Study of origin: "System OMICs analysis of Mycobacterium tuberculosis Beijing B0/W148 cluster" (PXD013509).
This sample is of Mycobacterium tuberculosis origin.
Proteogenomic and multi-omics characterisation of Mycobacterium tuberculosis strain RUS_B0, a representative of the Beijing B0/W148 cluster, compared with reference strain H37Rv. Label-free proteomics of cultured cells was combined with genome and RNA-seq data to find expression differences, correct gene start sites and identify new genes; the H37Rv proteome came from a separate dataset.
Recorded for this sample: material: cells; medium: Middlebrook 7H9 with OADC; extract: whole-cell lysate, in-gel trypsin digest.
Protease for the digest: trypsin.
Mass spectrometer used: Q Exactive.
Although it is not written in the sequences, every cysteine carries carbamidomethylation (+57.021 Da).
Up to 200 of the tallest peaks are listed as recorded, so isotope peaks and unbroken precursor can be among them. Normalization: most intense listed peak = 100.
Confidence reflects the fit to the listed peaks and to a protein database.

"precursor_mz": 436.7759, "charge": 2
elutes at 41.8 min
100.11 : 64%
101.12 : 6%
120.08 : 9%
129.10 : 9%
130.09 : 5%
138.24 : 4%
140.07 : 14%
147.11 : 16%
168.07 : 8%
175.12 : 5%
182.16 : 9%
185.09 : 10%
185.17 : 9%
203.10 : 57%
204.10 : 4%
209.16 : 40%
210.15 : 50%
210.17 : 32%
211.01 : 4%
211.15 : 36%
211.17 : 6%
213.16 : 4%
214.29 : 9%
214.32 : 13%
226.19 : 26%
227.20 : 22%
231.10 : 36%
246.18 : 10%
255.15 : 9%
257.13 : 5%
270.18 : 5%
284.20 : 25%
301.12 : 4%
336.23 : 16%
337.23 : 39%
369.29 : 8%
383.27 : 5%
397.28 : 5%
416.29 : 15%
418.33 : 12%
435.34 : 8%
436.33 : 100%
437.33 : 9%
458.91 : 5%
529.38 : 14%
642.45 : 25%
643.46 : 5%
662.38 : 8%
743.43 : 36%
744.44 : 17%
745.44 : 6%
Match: TEILGLVK - 99%
Error: -0.7 ppm; Explained intensity: 25%; Bonds covered: 5 of 7; Protein: NAD-specific glutamate dehydrogenase (gdh, O53203); Position in protein: 823-830; Taxon: Mycobacterium tuberculosis; Measured neutral mass: 871.537 Da; Order taken from the database: T1-E2, G5-L6
Marked peaks:
129.10: y1-H2O
130.09: y1-NH3
147.11: y1
203.10: a2
204.10: a2 iso1
231.10: b2
246.18: y2
284.20: internal-ILG
383.27: internal-LGLV
416.29: y4
529.38: y5
642.45: y6